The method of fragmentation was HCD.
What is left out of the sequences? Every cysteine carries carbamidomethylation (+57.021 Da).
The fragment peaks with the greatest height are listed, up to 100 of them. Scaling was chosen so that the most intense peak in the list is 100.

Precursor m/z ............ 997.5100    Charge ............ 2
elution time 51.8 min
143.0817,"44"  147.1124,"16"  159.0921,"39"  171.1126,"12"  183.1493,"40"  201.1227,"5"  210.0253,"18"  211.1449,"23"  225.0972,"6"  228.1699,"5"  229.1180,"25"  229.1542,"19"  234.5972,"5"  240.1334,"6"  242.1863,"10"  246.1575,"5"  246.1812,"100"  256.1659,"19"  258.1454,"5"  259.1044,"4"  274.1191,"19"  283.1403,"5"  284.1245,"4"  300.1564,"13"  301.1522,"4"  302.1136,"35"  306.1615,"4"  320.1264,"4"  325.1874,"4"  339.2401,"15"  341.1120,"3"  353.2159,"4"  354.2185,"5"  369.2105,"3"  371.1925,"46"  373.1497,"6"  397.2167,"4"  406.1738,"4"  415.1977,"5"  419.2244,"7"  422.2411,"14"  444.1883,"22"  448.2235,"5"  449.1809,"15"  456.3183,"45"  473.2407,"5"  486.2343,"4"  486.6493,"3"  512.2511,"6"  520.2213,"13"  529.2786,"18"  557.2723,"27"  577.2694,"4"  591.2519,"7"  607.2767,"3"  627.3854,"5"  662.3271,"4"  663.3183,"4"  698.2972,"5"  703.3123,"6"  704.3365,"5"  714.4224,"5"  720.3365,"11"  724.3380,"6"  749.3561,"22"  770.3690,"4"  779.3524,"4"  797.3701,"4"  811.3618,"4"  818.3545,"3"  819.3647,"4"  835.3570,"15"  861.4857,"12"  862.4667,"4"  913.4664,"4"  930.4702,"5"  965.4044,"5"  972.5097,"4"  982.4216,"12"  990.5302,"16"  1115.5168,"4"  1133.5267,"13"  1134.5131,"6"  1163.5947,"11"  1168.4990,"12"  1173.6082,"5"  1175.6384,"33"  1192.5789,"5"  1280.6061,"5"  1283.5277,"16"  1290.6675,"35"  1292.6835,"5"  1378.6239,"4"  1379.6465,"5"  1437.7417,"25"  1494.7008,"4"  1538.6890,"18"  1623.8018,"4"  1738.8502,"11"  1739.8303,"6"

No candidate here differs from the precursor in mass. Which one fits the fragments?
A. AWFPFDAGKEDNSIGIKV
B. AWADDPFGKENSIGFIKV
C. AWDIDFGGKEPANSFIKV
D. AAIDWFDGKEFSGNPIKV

D, namely AAIDWFDGKEFSGNPIKV. The b and y ion matches total 2 for A, 2 for B, 3 for C and 20 for D.

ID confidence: 90%
What each peak is: 143.0817: b2; 159.0921: imm W; 183.1493: PI-CO internal; 201.1227: ID-CO internal; 211.1449: PI internal; 228.1699: a3; 229.1180: ID internal; 229.1542: y2-NH3; 240.1334: KE-H2O internal; 242.1863: IK internal; 246.1812: y2; 256.1659: b3; 258.1454: KE internal; 259.1044: SGN internal; 274.1191: DW-CO internal; 300.1564: AID internal; 301.1522: DGK internal; 302.1136: DW internal; 320.1264: FDG internal; 325.1874: NPI internal; 339.2401: PIK internal; 371.1925: b4; 406.1738: FSGN internal; 415.1977: IDW internal; 449.1809: DWF internal; 456.3183: y4; 486.2343: AIDW internal; 529.2786: a5; 557.2723: b5; 627.3854: y6; 704.3365: b6; 714.4224: y7; 819.3647: b7; 861.4857: y8; 972.5097: y9-H2O; 990.5302: y9; 1115.5168: b10-H2O; 1133.5267: b10; 1175.6384: y11; 1280.6061: b11; 1290.6675: y12; 1437.7417: y13; 1538.6890: b14; 1623.8018: y14; 1738.8502: y15